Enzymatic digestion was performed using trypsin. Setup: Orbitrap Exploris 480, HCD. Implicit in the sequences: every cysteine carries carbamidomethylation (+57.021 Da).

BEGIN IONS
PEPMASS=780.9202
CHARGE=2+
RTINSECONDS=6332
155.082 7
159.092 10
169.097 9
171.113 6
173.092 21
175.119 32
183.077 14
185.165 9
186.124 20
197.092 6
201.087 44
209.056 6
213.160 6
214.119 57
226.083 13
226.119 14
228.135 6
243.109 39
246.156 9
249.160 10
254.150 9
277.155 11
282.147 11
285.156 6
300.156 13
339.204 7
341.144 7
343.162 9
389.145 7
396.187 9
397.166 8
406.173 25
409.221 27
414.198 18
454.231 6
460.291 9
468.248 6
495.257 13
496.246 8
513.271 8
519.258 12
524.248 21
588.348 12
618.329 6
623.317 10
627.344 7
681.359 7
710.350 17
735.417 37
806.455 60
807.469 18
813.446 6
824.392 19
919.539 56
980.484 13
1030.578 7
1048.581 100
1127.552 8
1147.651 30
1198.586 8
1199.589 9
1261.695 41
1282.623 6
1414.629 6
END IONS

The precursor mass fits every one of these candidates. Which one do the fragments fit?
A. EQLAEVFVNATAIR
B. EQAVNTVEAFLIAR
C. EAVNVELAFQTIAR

C, namely EAVNVELAFQTIAR. Tally of matched b and y ions: 2 for A, 2 for B and 14 for C.

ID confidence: 99%
Fragment ions: 171.113 -> AV internal, 173.092 -> a(2), 175.119 -> y(1), 183.077 -> b(2)-H2O, 186.124 -> VN-CO internal, 201.087 -> b(2), 214.119 -> VN internal, 246.156 -> y(2), 282.147 -> b(3)-H2O, 285.156 -> AVN internal, 300.156 -> b(3), 343.162 -> NVE internal, 396.187 -> b(4)-H2O, 414.198 -> b(4), 460.291 -> y(4), 495.257 -> b(5)-H2O, 496.246 -> b(5)-NH3, 513.271 -> b(5), 588.348 -> y(5), 735.417 -> y(6), 806.455 -> y(7), 919.539 -> y(8), 1030.578 -> y(9)-H2O, 1048.581 -> y(9), 1147.651 -> y(10), 1261.695 -> y(11)